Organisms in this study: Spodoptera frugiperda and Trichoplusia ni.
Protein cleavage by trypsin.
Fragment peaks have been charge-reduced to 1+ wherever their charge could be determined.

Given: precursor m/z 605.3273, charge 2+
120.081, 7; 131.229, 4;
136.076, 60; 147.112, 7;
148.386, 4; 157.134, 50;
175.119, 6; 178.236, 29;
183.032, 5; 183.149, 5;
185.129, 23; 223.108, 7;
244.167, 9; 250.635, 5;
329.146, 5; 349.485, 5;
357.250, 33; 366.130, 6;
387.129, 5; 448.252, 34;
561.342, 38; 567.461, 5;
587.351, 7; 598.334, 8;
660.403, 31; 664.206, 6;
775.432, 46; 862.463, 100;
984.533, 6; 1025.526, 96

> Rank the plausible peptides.
ALYSDVLSSVR, 99%

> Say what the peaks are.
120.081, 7 n/a; 131.229, 4 n/a;
136.076, 60 Y immonium; 147.112, 7 n/a;
148.386, 4 n/a; 157.134, 50 a2;
175.119, 6 y1; 178.236, 29 n/a;
183.032, 5 n/a; 183.149, 5 n/a;
185.129, 23 b2; 223.108, 7 n/a;
244.167, 9 n/a; 250.635, 5 n/a;
329.146, 5 n/a; 349.485, 5 n/a;
357.250, 33 n/a; 366.130, 6 int YSD;
387.129, 5 n/a; 448.252, 34 y4;
561.342, 38 y5; 567.461, 5 n/a;
587.351, 7 n/a; 598.334, 8 n/a;
660.403, 31 y6; 664.206, 6 n/a;
775.432, 46 y7; 862.463, 100 y8;
984.533, 6 n/a; 1025.526, 96 y9

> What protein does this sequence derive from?
Exportin-1 (LOC113497767, A0A7E5VYT2, Trichoplusia ni), residues 397 to 407.

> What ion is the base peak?
m/z 862.463: y8, the last 8 residues (SDVLSSVR), charge 1+.

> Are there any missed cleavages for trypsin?
None were missed.